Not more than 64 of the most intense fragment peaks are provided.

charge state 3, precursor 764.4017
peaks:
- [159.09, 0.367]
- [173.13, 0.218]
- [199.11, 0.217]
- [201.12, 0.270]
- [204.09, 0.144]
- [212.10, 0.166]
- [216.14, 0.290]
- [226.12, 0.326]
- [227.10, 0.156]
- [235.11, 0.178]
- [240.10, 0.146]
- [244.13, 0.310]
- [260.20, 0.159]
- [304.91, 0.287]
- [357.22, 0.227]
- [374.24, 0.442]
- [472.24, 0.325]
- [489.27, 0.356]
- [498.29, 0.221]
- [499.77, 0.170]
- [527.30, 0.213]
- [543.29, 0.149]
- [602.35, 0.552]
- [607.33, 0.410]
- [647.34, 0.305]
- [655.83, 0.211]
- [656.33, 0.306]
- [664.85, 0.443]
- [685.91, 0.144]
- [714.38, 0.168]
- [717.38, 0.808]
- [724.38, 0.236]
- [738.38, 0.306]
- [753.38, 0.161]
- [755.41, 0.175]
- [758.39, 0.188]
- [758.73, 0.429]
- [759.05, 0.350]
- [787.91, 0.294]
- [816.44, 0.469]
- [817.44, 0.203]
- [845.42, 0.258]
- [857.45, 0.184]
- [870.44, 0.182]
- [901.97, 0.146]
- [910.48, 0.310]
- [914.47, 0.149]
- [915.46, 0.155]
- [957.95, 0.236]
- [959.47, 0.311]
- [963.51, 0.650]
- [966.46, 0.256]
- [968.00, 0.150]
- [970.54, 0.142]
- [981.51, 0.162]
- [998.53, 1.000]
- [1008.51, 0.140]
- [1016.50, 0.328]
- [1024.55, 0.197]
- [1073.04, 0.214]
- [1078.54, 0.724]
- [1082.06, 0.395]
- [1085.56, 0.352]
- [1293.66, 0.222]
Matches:
1. KDLDGRVVDSKDFVDIDNIK	99%
Elemental formula: C99H163N27O35 | Calculated monoisotopic mass: 2290.1805 Da | Error: +1.2 ppm | Share of listed intensity explained: 72% | Taxon: Hermetia illucens | Precursor neutral mass: 2290.183 Da | Residues whose order the peaks leave open: G5-D9
Peak assignments: y2 (260.20) | y3 (374.24) | y4 (489.27) | y5 (602.35) | y6 (717.38) | y7 (816.44) | y8 (963.51) | y9 (1078.54) | y11 (1293.66) | y11++ (647.34) | y16++ (910.48) | y17++ (968.00) | y18++ (1024.55) | y19++ (1082.06) | b2 (244.13) | b3 (357.22) | b4 (472.24) | b9 (998.53) | b9++ (499.77) | b10 (1085.56) | b10++ (543.29) | b11++ (607.33) | b12++ (664.85) | b13++ (738.38) | b14++ (787.91) | b15++ (845.42) | b16++ (901.97) | b17++ (959.47) | b18++ (1016.50) | b19++ (1073.04) | b2-H2O (226.12) | b2-NH3 (227.10) | b9-NH3 (981.51) | b12-H2O++ (655.83) | b12-NH3++ (656.33) | a2 (216.14) | a9 (970.54) | p-H2O+++ (758.39) | p-NH3+++ (758.73)

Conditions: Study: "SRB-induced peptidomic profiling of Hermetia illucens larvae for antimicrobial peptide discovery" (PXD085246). The specimen is from Hermetia illucens. The study looks for antimicrobial peptides that black soldier fly larvae make when challenged with the sulfate-reducing bacterium Desulfovibrio vulgaris. Fifth-instar larvae injected with D. vulgaris were compared with untreated control larvae by peptidomics, and upregulated peptides were screened as antimicrobial candidates. Experimental condition: material: whole larvae; time: fifth-instar larvae, 24 h after challenge; treatment: untreated control; extract: 8 M urea lysate, ultrafiltration filtrate (peptides). These are peptides measured without any protease digest. These are HCD spectra acquired on Q Exactive HF-X.